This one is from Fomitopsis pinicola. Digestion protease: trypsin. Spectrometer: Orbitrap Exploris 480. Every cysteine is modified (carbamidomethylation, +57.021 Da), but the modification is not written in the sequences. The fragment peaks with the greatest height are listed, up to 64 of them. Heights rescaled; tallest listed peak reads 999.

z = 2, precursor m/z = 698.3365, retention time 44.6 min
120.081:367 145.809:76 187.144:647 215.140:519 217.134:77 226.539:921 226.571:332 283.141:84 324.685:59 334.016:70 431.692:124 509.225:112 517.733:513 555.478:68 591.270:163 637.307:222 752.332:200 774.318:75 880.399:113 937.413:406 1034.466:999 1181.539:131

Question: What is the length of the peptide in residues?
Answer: The peptide is 12 residues long.

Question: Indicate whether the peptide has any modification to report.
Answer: None to report.

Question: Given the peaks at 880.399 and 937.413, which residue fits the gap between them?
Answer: The separation is 57.014, consistent with glycine (G) at residue mass 57.021.

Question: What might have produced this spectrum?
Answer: TLFPGQDYNNAR
Est. probability: 0.99

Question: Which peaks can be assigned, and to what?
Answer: 120.081 (Imm-F); 187.144 (a2); 215.140 (b2); 283.141 (int(PGQ)); 431.692 (y7-H2O^2); 509.225 (y9-NH3^2); 517.733 (y9^2); 591.270 (y10^2); 637.307 (y5); 752.332 (y6); 880.399 (y7); 937.413 (y8); 1034.466 (y9); 1181.539 (y10)

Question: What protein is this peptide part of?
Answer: Phospholipase (DAEQUDRAFT_770744, A0A165KLH8, Daedalea quercina), residues 225 to 236; number of other genes with the same peptide: 3.

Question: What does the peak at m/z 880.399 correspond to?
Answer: That peak, m/z 880.399, is y7: the last 7 residues (QDYNNAR), charge 1+.

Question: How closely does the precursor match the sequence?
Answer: Computed m/z 698.3362, giving +0.4 ppm error.

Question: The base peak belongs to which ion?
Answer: At m/z 1034.466: y9, corresponding to the last 9 residues (PGQDYNNAR), charge 1+.